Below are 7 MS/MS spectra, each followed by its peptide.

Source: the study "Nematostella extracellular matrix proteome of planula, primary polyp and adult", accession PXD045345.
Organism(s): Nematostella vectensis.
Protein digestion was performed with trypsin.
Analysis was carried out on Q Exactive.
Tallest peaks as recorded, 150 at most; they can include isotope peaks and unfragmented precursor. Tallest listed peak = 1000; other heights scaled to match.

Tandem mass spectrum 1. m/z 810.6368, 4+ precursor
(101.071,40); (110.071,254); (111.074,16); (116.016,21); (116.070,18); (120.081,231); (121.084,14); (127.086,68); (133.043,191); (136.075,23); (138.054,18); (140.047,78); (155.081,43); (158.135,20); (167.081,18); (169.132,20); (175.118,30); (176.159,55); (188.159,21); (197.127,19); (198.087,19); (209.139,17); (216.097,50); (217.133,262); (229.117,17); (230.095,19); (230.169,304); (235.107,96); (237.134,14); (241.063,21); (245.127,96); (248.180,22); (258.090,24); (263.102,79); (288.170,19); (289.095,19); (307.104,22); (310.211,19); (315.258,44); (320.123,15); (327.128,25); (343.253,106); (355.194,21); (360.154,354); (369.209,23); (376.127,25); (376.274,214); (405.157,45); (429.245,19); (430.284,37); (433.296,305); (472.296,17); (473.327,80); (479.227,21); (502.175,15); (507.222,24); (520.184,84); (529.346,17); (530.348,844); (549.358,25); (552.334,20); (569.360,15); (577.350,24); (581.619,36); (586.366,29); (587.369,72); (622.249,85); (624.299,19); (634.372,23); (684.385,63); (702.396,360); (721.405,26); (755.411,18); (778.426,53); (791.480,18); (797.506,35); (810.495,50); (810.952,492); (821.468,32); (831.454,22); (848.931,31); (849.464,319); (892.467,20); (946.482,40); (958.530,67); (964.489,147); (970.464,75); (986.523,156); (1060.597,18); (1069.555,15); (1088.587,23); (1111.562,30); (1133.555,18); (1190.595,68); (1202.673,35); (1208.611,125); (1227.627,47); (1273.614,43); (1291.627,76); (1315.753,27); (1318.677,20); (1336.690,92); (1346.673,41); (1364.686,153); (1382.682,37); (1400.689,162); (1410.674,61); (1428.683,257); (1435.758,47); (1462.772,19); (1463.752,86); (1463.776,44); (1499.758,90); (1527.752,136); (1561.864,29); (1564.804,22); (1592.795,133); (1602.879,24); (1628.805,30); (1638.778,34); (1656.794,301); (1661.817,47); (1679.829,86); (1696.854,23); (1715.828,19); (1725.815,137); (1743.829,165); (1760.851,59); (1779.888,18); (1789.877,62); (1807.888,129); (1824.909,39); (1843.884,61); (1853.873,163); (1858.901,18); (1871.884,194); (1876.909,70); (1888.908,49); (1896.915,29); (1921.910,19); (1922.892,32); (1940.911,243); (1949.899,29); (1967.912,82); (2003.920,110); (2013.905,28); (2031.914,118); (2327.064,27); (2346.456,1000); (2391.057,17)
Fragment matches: [(376.274, "y1"), (433.296, "y2"), (530.348, "y3"), (587.369, "y4"), (702.396, "y5"), (964.489, "y7"), (1111.562, "y8"), (1208.611, "y9"), (343.253, "b1"), (430.284, "b2"), (577.350, "b3"), (634.372, "b4"), (721.405, "b5"), (778.426, "b6"), (849.464, "b7"), (986.523, "b8"), (1133.555, "b9"), (1291.627, "b11"), (1428.683, "b12"), (1527.752, "b13"), (1656.794, "b14"), (1743.829, "b15"), (1871.884, "b16"), (2031.914, "b17"), (2391.057, "b20"), (569.360, "y4-H2O"), (684.385, "y5-H2O"), (946.482, "y7-H2O"), (2327.064, "y19-CH4SO"), (831.454, "b7-H2O"), (1069.555, "b9-CH4SO"), (1227.627, "b11-CH4SO"), (1273.614, "b11-H2O"), (1364.686, "b12-CH4SO"), (1410.674, "b12-H2O"), (1463.752, "b13-CH4SO"), (1592.795, "b14-CH4SO"), (1638.778, "b14-H2O"), (1679.829, "b15-CH4SO"), (1725.815, "b15-H2O"), (1807.888, "b16-CH4SO"), (1853.873, "b16-H2O"), (1967.912, "b17-CH4SO"), (2013.905, "b17-H2O"), (315.258, "a1"), (549.358, "a3"), (821.468, "a7"), (958.530, "a8"), (1400.689, "a12"), (1499.758, "a13"), (1628.805, "a14"), (1715.828, "a15"), (1843.884, "a16"), (2003.920, "a17"), (127.086, "int GP-CO"), (155.081, "int GP"), (198.087, "int SQ-H2O"), (209.139, "int HV-CO"), (216.097, "int SQ"), (217.133, "int PF-CO"), (229.117, "int VE"), (230.095, "int C[+57.0215]P-CO"), (235.107, "int SF"), (237.134, "int HV"), (245.127, "int PF"), (258.090, "int C[+57.0215]P"), (263.102, "int FD"), (289.095, "int QC[+57.0215]"), (320.123, "int FDG"), (327.128, "int DGPG"), (360.154, "int PFD"), (376.127, "int SQC[+57.0215]"), (405.157, "int C[+57.0215]PF"), (507.222, "int PFDF"), (520.184, "int C[+57.0215]PFD"), (622.249, "int PFDFD"), (101.071, "imm Q"), (110.071, "imm H"), (120.081, "imm F"), (133.043, "imm C(cam)"), (230.169, "cleaved tag"), (111.074, "imm H 13C"), (121.084, "imm F 13C")]
Peptide call: [+229.1629]-ISFGSGAHM[+15.9949]GTHVESQC[+57.0215]PFDFDGPGK[+229.1629]
Probability correct: 0.99
PTMs: a TMT 6/10/11-plex tag on the N-terminus, oxidation on M9, carbamidomethylation on C17 and a TMT 6/10/11-plex tag on K26

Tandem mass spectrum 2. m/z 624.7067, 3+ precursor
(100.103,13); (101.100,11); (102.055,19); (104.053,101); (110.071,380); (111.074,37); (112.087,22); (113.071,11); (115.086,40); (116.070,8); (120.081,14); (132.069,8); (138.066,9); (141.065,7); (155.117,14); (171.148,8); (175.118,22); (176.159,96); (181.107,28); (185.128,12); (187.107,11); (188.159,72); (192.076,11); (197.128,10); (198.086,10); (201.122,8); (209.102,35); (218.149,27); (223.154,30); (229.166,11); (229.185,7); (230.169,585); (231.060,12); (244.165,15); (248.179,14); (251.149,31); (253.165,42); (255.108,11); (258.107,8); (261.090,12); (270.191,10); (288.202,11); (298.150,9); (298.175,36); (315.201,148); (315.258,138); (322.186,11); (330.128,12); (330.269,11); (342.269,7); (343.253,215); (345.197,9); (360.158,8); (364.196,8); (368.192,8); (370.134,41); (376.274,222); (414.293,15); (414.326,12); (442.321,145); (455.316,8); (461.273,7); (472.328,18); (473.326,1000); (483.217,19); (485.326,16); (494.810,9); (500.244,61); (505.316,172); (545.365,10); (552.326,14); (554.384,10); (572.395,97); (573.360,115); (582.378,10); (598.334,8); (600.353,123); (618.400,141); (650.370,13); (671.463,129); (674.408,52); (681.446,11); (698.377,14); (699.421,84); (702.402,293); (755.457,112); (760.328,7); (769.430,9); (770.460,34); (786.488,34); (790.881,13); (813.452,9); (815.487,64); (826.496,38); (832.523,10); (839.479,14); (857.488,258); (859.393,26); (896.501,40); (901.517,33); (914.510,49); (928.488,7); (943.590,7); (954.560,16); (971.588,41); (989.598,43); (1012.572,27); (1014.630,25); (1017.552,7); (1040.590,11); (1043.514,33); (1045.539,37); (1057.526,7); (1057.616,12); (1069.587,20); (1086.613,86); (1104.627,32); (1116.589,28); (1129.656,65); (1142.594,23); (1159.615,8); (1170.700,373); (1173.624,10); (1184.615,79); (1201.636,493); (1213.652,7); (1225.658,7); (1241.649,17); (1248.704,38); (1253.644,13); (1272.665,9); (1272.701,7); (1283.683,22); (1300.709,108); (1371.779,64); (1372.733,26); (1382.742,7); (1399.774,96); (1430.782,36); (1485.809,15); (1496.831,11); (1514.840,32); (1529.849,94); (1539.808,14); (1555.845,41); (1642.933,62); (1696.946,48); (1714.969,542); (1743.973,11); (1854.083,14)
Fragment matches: [(376.274, "y1"), (473.326, "y2"), (572.395, "y3"), (671.463, "y4"), (786.488, "y5"), (901.517, "y6"), (1057.616, "y7"), (1170.700, "y8"), (650.370, "y9^2"), (1430.782, "y10"), (1529.849, "y11"), (343.253, "b1"), (442.321, "b2"), (573.360, "b3"), (702.402, "b4"), (815.487, "b5"), (971.588, "b6"), (1086.613, "b7"), (1201.636, "b8"), (1300.709, "b9"), (1399.774, "b10"), (1496.831, "b11"), (455.316, "y2-H2O"), (554.384, "y3-H2O"), (1040.590, "y7-NH3"), (954.560, "b6-NH3"), (1069.587, "b7-NH3"), (1184.615, "b8-NH3"), (1283.683, "b9-NH3"), (1382.742, "b10-NH3"), (315.258, "a1"), (414.326, "a2"), (545.365, "a3"), (674.408, "a4"), (943.590, "a6"), (1371.779, "a10"), (197.128, "int VP"), (231.060, "int DD"), (261.090, "int ME"), (270.191, "int LR"), (330.128, "int DDV"), (360.158, "int VME"), (500.244, "int LRDD"), (102.055, "imm E"), (104.053, "imm M"), (112.087, "imm R-NH3"), (230.169, "cleaved tag")]
Peptide call: [+229.1629]-IVMELRDDVVPK[+229.1629]
Probability correct: 0.99
PTMs: a TMT 6/10/11-plex tag on the N-terminus and a TMT 6/10/11-plex tag on K12

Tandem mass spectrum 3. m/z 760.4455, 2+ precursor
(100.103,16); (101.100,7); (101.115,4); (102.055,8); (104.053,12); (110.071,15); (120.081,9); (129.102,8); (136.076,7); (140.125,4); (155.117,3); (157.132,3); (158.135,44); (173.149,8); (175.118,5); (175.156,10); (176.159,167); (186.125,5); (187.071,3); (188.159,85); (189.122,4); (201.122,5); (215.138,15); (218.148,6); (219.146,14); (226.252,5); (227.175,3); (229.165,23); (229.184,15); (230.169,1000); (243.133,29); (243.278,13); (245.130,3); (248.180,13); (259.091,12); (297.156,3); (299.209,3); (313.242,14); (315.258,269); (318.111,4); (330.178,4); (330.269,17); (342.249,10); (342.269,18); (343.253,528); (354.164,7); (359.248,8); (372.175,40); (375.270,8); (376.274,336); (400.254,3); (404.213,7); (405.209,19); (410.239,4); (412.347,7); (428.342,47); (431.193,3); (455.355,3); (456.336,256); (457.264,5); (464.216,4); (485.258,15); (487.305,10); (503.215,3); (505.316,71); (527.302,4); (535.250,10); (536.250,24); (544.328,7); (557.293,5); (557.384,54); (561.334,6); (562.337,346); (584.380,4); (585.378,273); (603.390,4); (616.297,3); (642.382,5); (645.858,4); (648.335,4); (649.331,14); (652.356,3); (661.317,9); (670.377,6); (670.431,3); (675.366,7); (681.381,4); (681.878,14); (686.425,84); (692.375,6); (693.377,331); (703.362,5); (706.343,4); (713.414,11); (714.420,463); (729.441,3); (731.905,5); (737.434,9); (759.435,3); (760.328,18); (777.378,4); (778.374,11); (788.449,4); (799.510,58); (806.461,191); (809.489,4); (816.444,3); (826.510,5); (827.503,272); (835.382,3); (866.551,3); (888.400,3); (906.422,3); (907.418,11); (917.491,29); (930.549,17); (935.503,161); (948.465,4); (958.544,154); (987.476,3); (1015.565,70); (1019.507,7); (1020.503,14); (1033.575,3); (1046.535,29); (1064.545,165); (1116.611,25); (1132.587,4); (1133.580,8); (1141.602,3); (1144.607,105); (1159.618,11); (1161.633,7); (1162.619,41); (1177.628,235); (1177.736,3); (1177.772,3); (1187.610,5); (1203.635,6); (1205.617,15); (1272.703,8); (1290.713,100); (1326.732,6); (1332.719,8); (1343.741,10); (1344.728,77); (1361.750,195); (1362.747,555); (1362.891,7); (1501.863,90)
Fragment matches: [(376.274, "y1"), (505.316, "y2"), (562.337, "y3"), (693.377, "y4"), (806.461, "y5"), (935.503, "y6"), (1064.545, "y7"), (1177.628, "y8"), (343.253, "b1"), (456.336, "b2"), (585.378, "b3"), (714.420, "b4"), (827.503, "b5"), (958.544, "b6"), (1015.565, "b7"), (1144.607, "b8"), (359.248, "y1-NH3"), (487.305, "y2-H2O"), (544.328, "y3-H2O"), (675.366, "y4-H2O"), (788.449, "y5-H2O"), (917.491, "y6-H2O"), (1046.535, "y7-H2O"), (1159.618, "y8-H2O"), (809.489, "b5-H2O"), (315.258, "a1"), (428.342, "a2"), (557.384, "a3"), (686.425, "a4"), (799.510, "a5"), (930.549, "a6"), (1116.611, "a8"), (187.071, "int GE"), (215.138, "int LE-CO"), (243.133, "int LE"), (245.130, "int IM"), (259.091, "int EE"), (318.111, "int MGE"), (354.164, "int LEE-H2O"), (372.175, "int LEE"), (431.193, "int EIMG"), (485.258, "int LEEI"), (503.215, "int EEIM"), (102.055, "imm E"), (104.053, "imm M"), (230.169, "cleaved tag")]
Peptide call: [+229.1629]-LLEEIMGEK[+229.1629]
Probability correct: 0.99
PTMs: a TMT 6/10/11-plex tag on the N-terminus and a TMT 6/10/11-plex tag on K9

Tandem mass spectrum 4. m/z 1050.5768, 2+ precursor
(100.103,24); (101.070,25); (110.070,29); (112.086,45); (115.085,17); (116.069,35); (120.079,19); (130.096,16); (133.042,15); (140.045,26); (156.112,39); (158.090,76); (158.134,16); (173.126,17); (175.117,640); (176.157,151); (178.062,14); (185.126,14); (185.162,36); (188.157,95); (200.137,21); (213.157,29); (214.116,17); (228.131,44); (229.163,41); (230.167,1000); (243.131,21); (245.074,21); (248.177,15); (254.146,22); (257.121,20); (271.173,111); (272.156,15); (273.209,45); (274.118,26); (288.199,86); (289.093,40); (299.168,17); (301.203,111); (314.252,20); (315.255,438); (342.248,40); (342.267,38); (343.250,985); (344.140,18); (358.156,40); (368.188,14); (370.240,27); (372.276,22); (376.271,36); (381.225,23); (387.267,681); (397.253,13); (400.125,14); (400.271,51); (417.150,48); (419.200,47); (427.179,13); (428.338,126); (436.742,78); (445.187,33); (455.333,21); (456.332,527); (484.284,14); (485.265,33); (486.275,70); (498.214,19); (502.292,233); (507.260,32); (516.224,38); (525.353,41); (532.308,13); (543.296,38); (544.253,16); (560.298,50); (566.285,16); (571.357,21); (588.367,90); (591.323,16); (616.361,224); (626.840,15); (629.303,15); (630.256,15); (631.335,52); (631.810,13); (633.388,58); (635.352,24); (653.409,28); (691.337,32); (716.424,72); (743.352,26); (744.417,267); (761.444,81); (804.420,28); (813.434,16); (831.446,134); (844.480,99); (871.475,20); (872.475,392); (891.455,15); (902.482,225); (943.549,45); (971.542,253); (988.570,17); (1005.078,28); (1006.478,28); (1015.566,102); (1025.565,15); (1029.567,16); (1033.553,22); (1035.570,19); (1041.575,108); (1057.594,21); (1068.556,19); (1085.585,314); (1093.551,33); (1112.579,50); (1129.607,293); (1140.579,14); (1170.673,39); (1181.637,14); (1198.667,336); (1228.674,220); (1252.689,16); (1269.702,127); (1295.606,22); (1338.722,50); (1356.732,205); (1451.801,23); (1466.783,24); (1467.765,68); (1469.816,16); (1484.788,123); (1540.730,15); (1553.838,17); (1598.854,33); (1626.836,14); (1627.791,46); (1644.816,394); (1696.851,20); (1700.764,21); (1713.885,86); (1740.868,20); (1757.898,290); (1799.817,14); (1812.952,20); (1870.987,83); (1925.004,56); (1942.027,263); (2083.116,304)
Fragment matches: [(175.117, "y1"), (288.199, "y2"), (387.267, "y3"), (502.292, "y4"), (631.335, "y5"), (831.446, "y7"), (902.482, "y8"), (1015.566, "y9"), (1129.607, "y10"), (1228.674, "y11"), (1484.788, "y13"), (1644.816, "y14"), (1757.898, "y15"), (343.250, "b1"), (456.332, "b2"), (616.361, "b3"), (744.417, "b4"), (872.475, "b5"), (971.542, "b6"), (1085.585, "b7"), (1198.667, "b8"), (1269.702, "b9"), (1356.732, "b10"), (1469.816, "b11"), (1598.854, "b12"), (1713.885, "b13"), (1812.952, "b14"), (158.090, "y1-NH3"), (271.173, "y2-NH3"), (370.240, "y3-NH3"), (484.284, "y4-H2O"), (485.265, "y4-NH3"), (813.434, "y7-H2O"), (1112.579, "y10-NH3"), (1466.783, "y13-H2O"), (1467.765, "y13-NH3"), (1627.791, "y14-NH3"), (1740.868, "y15-NH3"), (1068.556, "b7-NH3"), (1181.637, "b8-NH3"), (1338.722, "b10-H2O"), (1451.801, "b11-H2O"), (1696.851, "b13-NH3"), (315.255, "a1"), (428.338, "a2"), (588.367, "a3"), (716.424, "a4"), (844.480, "a5"), (943.549, "a6"), (1057.594, "a7"), (1170.673, "a8"), (1041.575, "p-H2O^2"), (185.126, "int IA"), (185.162, "int VI-CO"), (200.137, "int QV-CO"), (213.157, "int VI"), (214.116, "int VN"), (228.131, "int QV"), (243.131, "int LE"), (245.074, "int ED"), (254.146, "int IAS-H2O"), (257.121, "int QQ"), (272.156, "int IAS"), (274.118, "int IC[+57.0215]"), (289.093, "int C[+57.0215]Q"), (299.168, "int NIA"), (344.140, "int EDV"), (358.156, "int LED"), (417.150, "int C[+57.0215]QQ"), (445.187, "int SLED"), (101.070, "imm Q"), (112.086, "imm R-NH3"), (133.042, "imm C(cam)"), (230.167, "cleaved tag")]
Peptide call: [+229.1629]-LIC[+57.0215]QQVNIASLEDVIR
Probability correct: 0.90
PTMs: a TMT 6/10/11-plex tag on the N-terminus and carbamidomethylation on C3

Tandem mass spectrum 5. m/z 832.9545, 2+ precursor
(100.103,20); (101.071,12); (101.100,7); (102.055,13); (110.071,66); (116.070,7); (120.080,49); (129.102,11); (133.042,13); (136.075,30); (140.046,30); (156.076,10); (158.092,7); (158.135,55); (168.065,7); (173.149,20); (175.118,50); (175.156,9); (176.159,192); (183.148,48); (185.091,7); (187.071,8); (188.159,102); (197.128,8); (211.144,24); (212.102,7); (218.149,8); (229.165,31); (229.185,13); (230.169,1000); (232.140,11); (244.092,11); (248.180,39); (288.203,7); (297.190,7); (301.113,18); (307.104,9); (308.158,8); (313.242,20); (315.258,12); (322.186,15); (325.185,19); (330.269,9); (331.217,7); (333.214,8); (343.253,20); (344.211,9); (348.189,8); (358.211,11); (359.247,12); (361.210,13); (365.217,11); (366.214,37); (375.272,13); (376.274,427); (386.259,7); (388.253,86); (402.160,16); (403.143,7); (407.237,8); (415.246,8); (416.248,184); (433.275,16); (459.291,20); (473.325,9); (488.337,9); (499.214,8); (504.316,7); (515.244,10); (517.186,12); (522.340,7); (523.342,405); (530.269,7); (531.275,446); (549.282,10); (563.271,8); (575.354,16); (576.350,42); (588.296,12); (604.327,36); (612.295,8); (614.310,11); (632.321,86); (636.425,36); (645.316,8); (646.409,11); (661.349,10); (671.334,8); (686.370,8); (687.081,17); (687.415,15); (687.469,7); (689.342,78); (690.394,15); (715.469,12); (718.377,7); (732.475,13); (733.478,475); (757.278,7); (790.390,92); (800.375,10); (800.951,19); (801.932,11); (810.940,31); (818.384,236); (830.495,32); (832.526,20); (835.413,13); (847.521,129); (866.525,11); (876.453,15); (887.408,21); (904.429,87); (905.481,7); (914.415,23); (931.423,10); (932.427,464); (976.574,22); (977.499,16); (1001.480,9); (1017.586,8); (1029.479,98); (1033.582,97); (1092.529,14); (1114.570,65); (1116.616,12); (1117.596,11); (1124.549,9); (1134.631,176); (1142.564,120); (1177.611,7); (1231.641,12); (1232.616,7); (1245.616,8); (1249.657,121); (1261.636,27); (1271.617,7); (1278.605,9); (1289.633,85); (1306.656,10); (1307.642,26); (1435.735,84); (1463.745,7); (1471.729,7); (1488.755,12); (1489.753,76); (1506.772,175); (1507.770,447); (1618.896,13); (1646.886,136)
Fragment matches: [(376.274, "y1"), (523.342, "y2"), (636.425, "y3"), (733.478, "y4"), (847.521, "y5"), (1033.582, "y7"), (1134.631, "y8"), (1249.657, "y9"), (416.248, "b1"), (531.275, "b2"), (632.321, "b3"), (689.342, "b4"), (818.384, "b5"), (932.427, "b6"), (1029.479, "b7"), (1142.564, "b8"), (1289.633, "b9"), (359.247, "y1-NH3"), (715.469, "y4-H2O"), (830.495, "y5-NH3"), (1116.616, "y8-H2O"), (1117.596, "y8-NH3"), (1231.641, "y9-H2O"), (614.310, "b3-H2O"), (671.334, "b4-H2O"), (800.375, "b5-H2O"), (914.415, "b6-H2O"), (1124.549, "b8-H2O"), (1271.617, "b9-H2O"), (388.253, "a1"), (604.327, "a3"), (661.349, "a4"), (790.390, "a5"), (904.429, "a6"), (1001.480, "a7"), (1114.570, "a8"), (1261.636, "a9"), (183.148, "int PI-CO"), (187.071, "int GE"), (211.144, "int PI"), (212.102, "int NP"), (244.092, "int EN"), (301.113, "int GEN"), (325.185, "int NPI"), (358.211, "int PIF"), (402.160, "int TGEN"), (403.143, "int DTGE"), (102.055, "imm E"), (120.080, "imm F"), (230.169, "cleaved tag")]
Peptide call: [+229.1629]-WDTGENPIFK[+229.1629]
Probability correct: 0.99
PTMs: a TMT 6/10/11-plex tag on the N-terminus and a TMT 6/10/11-plex tag on K10

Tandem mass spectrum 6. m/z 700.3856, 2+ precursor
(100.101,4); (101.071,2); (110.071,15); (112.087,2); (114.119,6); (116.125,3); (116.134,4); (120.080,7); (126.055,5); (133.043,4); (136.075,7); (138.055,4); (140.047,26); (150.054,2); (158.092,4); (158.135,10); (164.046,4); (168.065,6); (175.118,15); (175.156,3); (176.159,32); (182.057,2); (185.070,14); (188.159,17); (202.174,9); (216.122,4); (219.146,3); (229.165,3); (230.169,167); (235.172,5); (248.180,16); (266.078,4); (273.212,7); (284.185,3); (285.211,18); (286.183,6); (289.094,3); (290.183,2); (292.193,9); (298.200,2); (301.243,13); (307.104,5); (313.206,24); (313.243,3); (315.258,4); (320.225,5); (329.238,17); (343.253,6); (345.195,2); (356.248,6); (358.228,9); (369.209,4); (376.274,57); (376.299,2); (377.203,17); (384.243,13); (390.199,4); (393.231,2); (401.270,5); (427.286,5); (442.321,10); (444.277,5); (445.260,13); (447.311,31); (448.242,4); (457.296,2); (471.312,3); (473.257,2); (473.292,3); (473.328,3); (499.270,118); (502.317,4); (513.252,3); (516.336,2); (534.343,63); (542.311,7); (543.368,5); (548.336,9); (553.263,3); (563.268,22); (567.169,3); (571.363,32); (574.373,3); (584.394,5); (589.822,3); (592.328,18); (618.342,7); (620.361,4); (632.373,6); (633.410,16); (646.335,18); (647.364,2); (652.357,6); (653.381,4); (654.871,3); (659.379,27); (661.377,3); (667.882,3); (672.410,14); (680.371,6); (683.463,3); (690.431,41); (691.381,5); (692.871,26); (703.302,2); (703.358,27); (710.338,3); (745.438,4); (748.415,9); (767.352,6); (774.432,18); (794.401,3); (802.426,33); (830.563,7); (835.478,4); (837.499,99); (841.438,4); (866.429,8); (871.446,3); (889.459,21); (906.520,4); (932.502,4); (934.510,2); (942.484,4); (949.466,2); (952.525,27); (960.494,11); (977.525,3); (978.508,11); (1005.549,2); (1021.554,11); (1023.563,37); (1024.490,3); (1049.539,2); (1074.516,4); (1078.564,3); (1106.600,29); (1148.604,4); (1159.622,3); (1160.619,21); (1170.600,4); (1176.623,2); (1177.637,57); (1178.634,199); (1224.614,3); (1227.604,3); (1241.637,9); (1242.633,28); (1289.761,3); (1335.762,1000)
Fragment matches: [(376.274, "y1"), (447.311, "y2"), (534.343, "y3"), (633.410, "y4"), (690.431, "y5"), (837.499, "y6"), (952.525, "y7"), (1023.563, "y8"), (377.203, "b1"), (448.242, "b2"), (563.268, "b3"), (710.338, "b4"), (767.352, "b5"), (866.429, "b6"), (1024.490, "b8"), (516.336, "y3-H2O"), (934.510, "y7-H2O"), (1005.549, "y8-H2O"), (384.243, "b2-CH4SO"), (499.270, "b3-CH4SO"), (646.335, "b4-CH4SO"), (703.358, "b5-CH4SO"), (802.426, "b6-CH4SO"), (889.459, "b7-CH4SO"), (960.494, "b8-CH4SO"), (691.381, "p-H2O^2"), (120.080, "imm F"), (230.169, "cleaved tag")]
Peptide call: [+229.1629]-M[+15.9949]ADFGVSAK[+229.1629]
Probability correct: 0.99
PTMs: a TMT 6/10/11-plex tag on the N-terminus, oxidation on M1 and a TMT 6/10/11-plex tag on K9

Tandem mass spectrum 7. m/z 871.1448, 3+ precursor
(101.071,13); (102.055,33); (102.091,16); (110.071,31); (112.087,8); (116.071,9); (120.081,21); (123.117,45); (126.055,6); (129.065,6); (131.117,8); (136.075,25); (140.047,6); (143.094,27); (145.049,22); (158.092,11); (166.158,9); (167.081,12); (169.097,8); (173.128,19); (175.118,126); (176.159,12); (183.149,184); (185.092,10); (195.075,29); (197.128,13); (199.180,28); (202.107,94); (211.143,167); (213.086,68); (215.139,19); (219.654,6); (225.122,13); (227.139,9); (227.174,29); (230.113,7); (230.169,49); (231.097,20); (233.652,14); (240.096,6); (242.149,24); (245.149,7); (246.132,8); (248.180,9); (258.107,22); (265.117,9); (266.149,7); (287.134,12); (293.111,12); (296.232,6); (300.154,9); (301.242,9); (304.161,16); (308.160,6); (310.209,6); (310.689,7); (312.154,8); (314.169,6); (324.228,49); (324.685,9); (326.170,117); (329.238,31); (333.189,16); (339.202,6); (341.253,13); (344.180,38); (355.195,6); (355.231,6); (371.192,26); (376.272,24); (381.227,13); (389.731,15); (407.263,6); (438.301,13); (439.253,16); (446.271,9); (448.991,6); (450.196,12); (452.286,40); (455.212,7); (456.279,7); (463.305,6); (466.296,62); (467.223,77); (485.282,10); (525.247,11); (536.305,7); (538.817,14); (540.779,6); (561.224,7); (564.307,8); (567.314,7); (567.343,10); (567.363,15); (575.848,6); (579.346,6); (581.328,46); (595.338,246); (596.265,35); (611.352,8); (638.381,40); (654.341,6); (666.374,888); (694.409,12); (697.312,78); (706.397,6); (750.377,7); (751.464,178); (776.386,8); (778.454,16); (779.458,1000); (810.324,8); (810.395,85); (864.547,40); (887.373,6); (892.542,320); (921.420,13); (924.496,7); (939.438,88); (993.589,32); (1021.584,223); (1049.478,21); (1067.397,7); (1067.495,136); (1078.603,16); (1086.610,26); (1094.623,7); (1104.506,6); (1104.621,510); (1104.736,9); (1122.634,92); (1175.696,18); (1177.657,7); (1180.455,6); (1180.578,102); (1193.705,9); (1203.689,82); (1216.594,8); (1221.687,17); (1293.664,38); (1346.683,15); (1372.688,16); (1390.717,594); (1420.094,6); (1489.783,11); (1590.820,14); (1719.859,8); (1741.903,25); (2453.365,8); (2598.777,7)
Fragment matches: [(175.118, "y1"), (304.161, "y2"), (467.223, "y3"), (596.265, "y4"), (697.312, "y5"), (810.395, "y6"), (939.438, "y7"), (1067.495, "y8"), (1180.578, "y9"), (1293.664, "y10"), (1390.717, "y11"), (1489.783, "y12"), (1590.820, "y13"), (1719.859, "y14"), (329.238, "b1"), (466.296, "b2"), (233.652, "b2^2"), (595.338, "b3"), (666.374, "b4"), (779.458, "b5"), (892.542, "b6"), (1021.584, "b7"), (1122.634, "b8"), (611.352, "b9^2"), (158.092, "y1-NH3"), (287.134, "y2-NH3"), (450.196, "y3-NH3"), (921.420, "y7-H2O"), (1049.478, "y8-H2O"), (525.247, "y8-H2O^2"), (324.685, "b4-H2O^2"), (381.227, "b5-H2O^2"), (1104.621, "b8-H2O"), (1203.689, "b9-H2O"), (301.242, "a1"), (438.301, "a2"), (567.343, "a3"), (638.381, "a4"), (751.464, "a5"), (864.547, "a6"), (993.589, "a7"), (183.149, "int PL-CO"), (197.128, "int VP"), (199.180, "int LL-CO"), (211.143, "int PL"), (213.086, "int ET-H2O"), (215.139, "int IT"), (227.174, "int LL"), (230.113, "int QE-CO"), (231.097, "int ET"), (240.096, "int QE-H2O"), (242.149, "int LQ"), (258.107, "int QE"), (265.117, "int EY-CO"), (293.111, "int EY"), (310.209, "int VPL"), (314.169, "int EAL"), (324.228, "int PLL"), (326.170, "int LET-H2O"), (344.180, "int LET"), (355.231, "int LLQ"), (371.192, "int LQE"), (452.286, "int PLLQ"), (581.328, "int PLLQE"), (694.409, "int PLLQEI"), (101.071, "imm Q"), (102.055, "imm E"), (110.071, "imm H"), (112.087, "imm R-NH3"), (136.075, "imm Y"), (230.169, "cleaved tag")]
Peptide call: [+229.1629]-VHEALLETVPLLQEITEYER
Probability correct: 0.99
PTMs: a TMT 6/10/11-plex tag on the N-terminus